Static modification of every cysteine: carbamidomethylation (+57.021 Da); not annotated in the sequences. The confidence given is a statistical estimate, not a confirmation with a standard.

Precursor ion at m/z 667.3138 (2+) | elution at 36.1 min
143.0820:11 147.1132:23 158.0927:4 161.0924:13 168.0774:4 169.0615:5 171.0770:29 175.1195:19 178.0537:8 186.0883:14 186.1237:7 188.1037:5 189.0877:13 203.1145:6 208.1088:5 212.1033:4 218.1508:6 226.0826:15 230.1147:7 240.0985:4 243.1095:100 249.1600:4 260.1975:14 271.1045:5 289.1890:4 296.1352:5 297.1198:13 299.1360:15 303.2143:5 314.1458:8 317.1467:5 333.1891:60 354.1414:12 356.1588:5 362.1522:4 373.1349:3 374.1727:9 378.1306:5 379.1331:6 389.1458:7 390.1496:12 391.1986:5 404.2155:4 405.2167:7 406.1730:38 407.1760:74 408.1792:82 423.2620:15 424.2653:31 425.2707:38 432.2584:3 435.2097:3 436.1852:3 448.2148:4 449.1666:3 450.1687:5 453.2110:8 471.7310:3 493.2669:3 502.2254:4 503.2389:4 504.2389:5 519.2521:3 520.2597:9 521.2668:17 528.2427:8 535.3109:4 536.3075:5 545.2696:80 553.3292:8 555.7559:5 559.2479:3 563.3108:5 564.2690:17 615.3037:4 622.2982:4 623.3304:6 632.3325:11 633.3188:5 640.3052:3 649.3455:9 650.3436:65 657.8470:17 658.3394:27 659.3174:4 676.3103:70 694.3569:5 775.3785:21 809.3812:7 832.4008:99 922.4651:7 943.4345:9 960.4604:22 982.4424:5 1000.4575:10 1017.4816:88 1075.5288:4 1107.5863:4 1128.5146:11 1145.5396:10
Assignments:
- 175.1195: y1
- 333.1891: y3
- 448.2148: y4
- 545.2696: y5
- 676.3103: y6
- 775.3785: y7
- 832.4008: y8
- 960.4604: y9
- 1017.4816: y10
- 1145.5396: y11
- 189.0877: b2
- 317.1467: b3
- 374.1727: b4
- 502.2254: b5
- 559.2479: b6
- 158.0927: y1-NH3
- 528.2427: y5-NH3
- 943.4345: y9-NH3
- 471.7310: y9-H2O++
- 1000.4575: y10-NH3
- 1128.5146: y11-NH3
- 564.2690: y11-H2O++
- 171.0770: b2-H2O
- 299.1360: b3-H2O
- 356.1588: b4-H2O
- 640.3052: b7-H2O
- 161.0924: a2
- 186.0883: QG internal
- 212.1033: TQ-H2O internal
- 230.1147: TQ internal
- 243.1095: GQG internal
- 314.1458: QGQ internal
Match: STQGQGVMPDGTR
Probability correct: 99%
Could also be: nothing close
Formula: C52H88N18O21S; Theoretical neutral mass: 1332.6092 Da; Precursor mass error: +2.9 ppm; Share of listed intensity explained: 50%; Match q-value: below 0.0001

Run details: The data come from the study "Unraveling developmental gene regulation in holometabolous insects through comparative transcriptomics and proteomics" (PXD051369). The sample is from Bombyx mori. Recorded for this sample: material: whole animal; time: pupa, day 3 post-pupation; stage: pupa. Enzyme: trypsin. Instrument: Orbitrap Exploris 480, HCD.